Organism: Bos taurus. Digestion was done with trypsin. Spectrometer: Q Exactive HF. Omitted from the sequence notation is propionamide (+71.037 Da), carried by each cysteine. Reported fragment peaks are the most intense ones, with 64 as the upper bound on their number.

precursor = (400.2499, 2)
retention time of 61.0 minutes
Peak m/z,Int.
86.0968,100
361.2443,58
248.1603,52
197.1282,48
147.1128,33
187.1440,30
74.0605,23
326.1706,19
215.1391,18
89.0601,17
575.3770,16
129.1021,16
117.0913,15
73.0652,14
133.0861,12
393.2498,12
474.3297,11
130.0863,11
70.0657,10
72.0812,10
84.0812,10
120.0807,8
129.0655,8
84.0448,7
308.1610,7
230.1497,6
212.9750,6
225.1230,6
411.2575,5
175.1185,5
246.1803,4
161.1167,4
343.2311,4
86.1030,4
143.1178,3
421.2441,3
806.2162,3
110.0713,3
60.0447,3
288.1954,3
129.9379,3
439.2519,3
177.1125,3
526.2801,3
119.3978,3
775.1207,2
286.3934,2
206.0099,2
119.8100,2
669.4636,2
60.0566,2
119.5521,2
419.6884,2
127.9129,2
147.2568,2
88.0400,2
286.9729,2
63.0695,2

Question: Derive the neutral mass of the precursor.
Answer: 798.485 Da, from (m/z − 1.00728) × 2.

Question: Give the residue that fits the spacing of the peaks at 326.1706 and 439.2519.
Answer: A difference of 113.0813 is observed; it matches leucine or isoleucine (L/I), residue mass 113.0841.

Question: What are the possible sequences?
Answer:
1. [Gln->pyro-Glu]-QITIITK	0.99

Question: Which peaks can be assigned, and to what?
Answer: 86.0968 [imm. L/I], 361.2443 [y(3)], 248.1603 [y(2)], 197.1282 [a(2)], 147.1128 [y(1)], 187.1440 [internal-IT-CO], 74.0605 [imm. T], 326.1706 [b(3)], 215.1391 [internal-IT], 575.3770 [y(5)], 129.1021 [y(1)-H2O], 474.3297 [y(4)], 130.0863 [y(1)-NH3], 84.0812 [imm. K-NH3], 84.0448 [a(1)], 308.1610 [b(3)-H2O], 230.1497 [y(2)-H2O], 225.1230 [b(2)], 411.2575 [a(4)], 343.2311 [y(3)-H2O], 421.2441 [b(4)-H2O], 439.2519 [b(4)]

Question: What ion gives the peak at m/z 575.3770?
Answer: The m/z 575.3770 peak is y(5), meaning the last 5 residues (TIITK), charge 1+.

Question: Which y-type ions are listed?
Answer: y1, y2, y3, y4 and y5.

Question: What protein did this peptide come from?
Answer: Podocalyxin (PODXL, F1MLI8), residues 360 to 366.